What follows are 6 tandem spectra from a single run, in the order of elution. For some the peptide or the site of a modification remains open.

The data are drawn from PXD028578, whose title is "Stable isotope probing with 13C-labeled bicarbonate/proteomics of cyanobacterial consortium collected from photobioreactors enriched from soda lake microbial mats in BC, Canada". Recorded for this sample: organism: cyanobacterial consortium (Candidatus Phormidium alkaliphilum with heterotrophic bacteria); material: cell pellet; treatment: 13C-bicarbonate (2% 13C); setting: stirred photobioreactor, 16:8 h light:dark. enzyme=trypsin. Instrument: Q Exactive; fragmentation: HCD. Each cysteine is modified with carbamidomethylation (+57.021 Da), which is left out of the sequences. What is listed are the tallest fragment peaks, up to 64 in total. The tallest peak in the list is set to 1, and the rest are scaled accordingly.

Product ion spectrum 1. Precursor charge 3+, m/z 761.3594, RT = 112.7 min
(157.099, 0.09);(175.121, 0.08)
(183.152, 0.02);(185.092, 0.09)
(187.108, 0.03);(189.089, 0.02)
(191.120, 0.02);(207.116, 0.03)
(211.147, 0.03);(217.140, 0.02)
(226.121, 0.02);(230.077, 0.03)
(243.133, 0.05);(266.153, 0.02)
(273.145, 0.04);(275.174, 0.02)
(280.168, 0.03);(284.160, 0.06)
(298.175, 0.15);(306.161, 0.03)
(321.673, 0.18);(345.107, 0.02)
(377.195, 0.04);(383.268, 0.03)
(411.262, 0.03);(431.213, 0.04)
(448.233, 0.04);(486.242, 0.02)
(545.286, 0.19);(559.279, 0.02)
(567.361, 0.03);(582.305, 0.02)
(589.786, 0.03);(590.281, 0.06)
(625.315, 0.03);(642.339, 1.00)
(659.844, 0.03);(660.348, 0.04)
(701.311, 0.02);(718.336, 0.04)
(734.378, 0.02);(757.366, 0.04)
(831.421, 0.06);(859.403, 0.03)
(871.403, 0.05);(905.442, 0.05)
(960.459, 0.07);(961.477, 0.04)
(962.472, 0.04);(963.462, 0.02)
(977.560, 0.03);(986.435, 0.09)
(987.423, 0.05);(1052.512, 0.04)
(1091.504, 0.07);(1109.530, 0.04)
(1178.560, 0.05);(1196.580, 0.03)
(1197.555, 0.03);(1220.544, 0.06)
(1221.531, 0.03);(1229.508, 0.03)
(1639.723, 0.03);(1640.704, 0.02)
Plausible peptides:
#1 SPLIEGHGNFGSVDNDPPAAMR via the M+1 peak: almost certain, 99%
Modified residues: none
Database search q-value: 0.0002
Identified fragments: {"642.339": "y6", "545.286": "y5", "321.673": "y6++", "298.175": "b3", "185.092": "b2", "986.435": "y9", "157.099": "a2", "175.121": "y1", "590.281": "b12-NH3++", "1178.560": "b12-H2O", "871.403": "y8", "905.442": "b9", "243.133": "internal IE", "1109.530": "b11", "757.366": "y7", "273.145": "y5++", "377.195": "y3", "1052.512": "b10", "448.233": "y4", "431.213": "y4-NH3", "1196.580": "b12", "625.315": "y6-NH3", "230.077": "internal DN", "589.786": "b12-H2O++", "187.108": "internal SV", "411.262": "b4", "1639.723": "b16", "280.168": "b3-H2O", "306.161": "y2", "734.378": "b7"}

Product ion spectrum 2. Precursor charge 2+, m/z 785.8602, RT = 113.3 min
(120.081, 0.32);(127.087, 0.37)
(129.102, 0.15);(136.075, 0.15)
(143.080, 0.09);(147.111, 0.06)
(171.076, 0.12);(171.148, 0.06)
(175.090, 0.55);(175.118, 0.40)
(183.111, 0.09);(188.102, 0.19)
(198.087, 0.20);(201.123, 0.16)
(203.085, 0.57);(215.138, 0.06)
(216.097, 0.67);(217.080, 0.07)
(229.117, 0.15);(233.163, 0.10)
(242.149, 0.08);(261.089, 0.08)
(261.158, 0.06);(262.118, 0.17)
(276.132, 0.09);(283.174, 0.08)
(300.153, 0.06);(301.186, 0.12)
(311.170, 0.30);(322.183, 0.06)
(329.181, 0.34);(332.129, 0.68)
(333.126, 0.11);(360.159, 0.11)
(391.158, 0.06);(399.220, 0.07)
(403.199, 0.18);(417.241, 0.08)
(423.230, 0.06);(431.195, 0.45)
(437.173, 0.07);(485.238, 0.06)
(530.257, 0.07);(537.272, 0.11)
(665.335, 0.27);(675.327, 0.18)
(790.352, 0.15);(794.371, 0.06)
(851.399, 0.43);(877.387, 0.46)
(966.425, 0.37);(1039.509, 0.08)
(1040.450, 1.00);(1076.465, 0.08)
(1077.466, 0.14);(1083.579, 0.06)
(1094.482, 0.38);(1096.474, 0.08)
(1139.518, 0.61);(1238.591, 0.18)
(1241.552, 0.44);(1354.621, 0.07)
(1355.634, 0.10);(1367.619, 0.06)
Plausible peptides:
#1 AMEVVYSDEELER via the M+1 peak: almost certain, 99%
Modified residues: none
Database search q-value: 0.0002
Identified fragments: {"1040.450": "y8", "332.129": "b3", "1139.518": "y9", "203.085": "b2", "175.090": "a2", "877.387": "y7", "431.195": "b4", "175.118": "y1", "1238.591": "y10", "403.199": "a4", "675.327": "y5", "201.123": "internal EV-CO", "136.075": "imm. Y", "790.352": "y6", "229.117": "internal EV", "360.159": "internal MEV", "261.089": "internal ME", "417.241": "y3", "530.257": "b5", "1367.619": "y11"}

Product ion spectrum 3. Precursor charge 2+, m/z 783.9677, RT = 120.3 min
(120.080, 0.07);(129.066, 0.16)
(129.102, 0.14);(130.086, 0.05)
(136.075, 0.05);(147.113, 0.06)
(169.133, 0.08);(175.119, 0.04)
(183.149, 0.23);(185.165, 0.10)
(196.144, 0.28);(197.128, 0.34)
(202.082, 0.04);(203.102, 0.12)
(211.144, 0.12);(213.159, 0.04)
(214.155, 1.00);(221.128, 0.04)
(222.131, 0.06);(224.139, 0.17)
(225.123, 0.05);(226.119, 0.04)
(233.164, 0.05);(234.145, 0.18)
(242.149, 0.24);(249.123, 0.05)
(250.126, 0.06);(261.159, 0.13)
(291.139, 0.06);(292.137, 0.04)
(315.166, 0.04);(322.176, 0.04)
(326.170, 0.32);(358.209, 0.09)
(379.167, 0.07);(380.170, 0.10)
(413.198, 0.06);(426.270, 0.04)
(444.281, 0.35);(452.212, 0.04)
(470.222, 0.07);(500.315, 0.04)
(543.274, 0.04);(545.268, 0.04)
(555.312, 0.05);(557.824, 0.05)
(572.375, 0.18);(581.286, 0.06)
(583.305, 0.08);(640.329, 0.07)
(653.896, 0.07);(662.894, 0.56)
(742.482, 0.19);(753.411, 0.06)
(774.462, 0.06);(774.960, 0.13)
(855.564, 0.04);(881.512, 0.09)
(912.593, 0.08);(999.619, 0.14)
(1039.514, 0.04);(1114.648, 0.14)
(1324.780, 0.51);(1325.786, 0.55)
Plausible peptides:
#1 QIPLDSGIGIKPISK via the M+1 peak: almost certain, 99%
Modified residues: none
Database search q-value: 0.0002
Identified fragments: {"214.155": "a2", "662.894": "y13++", "1325.786": "y13 13C", "1324.780": "y13", "444.281": "y4", "326.170": "internal PLD", "242.149": "b2", "183.149": "internal IP-CO", "742.482": "y7", "234.145": "y2", "572.375": "y5", "224.139": "b2-H2O", "999.619": "y10", "129.102": "y1-H2O", "1114.648": "y11", "774.960": "precursor-NH3++", "211.144": "internal IP", "583.305": "internal PLDSGI", "912.593": "y9", "653.896": "y13-H2O++", "470.222": "internal PLDSG", "774.462": "precursor-H2O++", "147.113": "y1", "225.123": "b2-NH3", "557.824": "y11++", "130.086": "y1-NH3", "500.315": "y10++", "322.176": "b3-NH3", "855.564": "y8", "315.166": "internal SGIG", "426.270": "y4-H2O"}

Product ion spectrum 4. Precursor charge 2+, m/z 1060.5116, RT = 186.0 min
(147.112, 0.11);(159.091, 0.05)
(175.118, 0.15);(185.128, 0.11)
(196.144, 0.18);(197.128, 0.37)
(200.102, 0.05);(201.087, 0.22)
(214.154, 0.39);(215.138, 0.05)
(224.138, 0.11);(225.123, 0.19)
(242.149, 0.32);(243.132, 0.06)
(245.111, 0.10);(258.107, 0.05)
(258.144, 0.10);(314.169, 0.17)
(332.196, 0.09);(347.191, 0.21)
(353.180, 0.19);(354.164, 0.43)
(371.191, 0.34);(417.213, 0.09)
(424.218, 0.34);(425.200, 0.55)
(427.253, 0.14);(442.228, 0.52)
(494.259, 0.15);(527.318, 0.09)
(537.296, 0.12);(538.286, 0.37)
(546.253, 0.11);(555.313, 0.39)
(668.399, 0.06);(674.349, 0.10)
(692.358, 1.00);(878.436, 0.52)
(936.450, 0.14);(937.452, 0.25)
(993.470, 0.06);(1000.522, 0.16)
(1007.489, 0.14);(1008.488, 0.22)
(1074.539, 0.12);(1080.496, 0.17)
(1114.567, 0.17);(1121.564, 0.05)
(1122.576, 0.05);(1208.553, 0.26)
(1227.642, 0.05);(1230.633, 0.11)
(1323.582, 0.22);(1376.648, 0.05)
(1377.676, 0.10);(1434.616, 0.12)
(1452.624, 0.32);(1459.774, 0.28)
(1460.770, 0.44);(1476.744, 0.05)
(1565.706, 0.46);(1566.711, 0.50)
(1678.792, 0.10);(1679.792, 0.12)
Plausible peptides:
#1 ALEAGLSGDDALNAAFEE[Methyl]NAK: less likely, 10%
#2 ALEAGLSGDDALNAAFE[Methyl]ENAK: less likely, 10%
#3 ALEAGLSGD[Methyl]DALNAAFEENAK: less likely, 10%
#4 ALEAGLSGDD[Methyl]ALNAAFEENAK: less likely, 10%
Identified fragments under the best match: {"442.228": "b5", "1566.711": "y15 13C", "1565.706": "y15", "555.313": "b6", "424.218": "b5-H2O", "314.169": "b3", "1007.489": "y9", "537.296": "b6-H2O", "1679.792": "y16 13C", "185.128": "b2", "147.112": "y1", "1678.792": "y16", "332.196": "y3", "527.318": "a6"}

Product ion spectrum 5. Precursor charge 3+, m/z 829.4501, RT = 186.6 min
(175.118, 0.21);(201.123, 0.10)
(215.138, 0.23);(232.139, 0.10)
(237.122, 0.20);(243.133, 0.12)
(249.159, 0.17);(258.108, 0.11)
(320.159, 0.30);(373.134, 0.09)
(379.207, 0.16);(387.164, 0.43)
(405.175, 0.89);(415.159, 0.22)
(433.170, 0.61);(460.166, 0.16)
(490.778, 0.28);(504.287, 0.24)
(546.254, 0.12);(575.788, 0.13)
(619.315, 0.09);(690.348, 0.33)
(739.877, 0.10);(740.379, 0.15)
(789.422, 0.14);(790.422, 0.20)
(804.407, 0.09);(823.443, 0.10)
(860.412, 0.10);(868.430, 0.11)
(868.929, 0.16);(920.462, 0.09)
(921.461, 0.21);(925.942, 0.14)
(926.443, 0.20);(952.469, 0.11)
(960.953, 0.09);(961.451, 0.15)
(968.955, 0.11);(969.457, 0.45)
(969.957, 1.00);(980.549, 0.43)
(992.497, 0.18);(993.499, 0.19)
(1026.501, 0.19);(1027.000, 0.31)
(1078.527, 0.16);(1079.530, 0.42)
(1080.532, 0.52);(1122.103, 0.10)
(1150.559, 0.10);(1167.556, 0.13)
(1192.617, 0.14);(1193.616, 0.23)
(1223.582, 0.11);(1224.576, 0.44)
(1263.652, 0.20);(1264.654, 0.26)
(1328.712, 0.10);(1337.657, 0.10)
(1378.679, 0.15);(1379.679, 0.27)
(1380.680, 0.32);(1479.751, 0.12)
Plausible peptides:
#1 IEPSLAVTDISHEIPPQDILAAR via the M+1 peak: about even, 45%
Identified fragments: {"980.549": "y9", "490.778": "y9++", "1264.654": "b12 13C", "215.138": "a2", "175.118": "y1", "1263.652": "b12", "243.133": "b2", "823.443": "precursor-NH3+++", "1122.103": "y21++"}

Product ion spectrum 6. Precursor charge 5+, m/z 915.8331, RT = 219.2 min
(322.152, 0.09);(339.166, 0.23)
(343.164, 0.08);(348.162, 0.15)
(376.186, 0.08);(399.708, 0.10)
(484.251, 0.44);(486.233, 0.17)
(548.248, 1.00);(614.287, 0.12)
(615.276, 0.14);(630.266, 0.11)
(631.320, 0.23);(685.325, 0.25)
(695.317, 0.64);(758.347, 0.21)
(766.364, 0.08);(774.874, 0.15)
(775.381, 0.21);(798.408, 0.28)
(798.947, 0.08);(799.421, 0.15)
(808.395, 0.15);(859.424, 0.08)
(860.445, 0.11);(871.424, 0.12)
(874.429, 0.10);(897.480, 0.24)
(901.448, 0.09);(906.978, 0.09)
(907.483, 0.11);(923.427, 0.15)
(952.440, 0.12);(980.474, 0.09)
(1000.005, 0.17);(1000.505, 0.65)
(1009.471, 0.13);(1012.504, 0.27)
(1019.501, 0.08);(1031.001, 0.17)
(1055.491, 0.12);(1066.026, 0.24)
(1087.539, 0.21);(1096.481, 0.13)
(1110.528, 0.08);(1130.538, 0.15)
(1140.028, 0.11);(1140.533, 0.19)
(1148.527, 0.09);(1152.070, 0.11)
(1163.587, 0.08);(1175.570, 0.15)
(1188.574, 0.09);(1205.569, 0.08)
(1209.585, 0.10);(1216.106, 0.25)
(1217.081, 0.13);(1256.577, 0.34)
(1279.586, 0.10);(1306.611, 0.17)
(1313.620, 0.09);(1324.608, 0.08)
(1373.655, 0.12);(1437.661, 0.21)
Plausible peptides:
#1 RDNVEALVDYMKNPTTFDGEFDISELHPATSSSDIFPEMR via the M+1 peak: highly likely, 90%
Modified residues: none
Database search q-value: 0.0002
Identified fragments: {"798.408": "b7", "1012.504": "b9", "685.325": "b6", "897.480": "b8", "775.381": "y6-NH3", "1437.661": "y13", "1140.533": "y20++ 13C", "1306.611": "b11", "1175.570": "b10", "774.874": "b13++", "1009.471": "y27+++", "614.287": "b5", "1055.491": "b18++", "952.440": "y17++", "1140.028": "y20++", "1279.586": "b22++", "399.708": "b7++", "1148.527": "b20++", "376.186": "internal FDI", "343.164": "b6++", "766.364": "b13-NH3++"}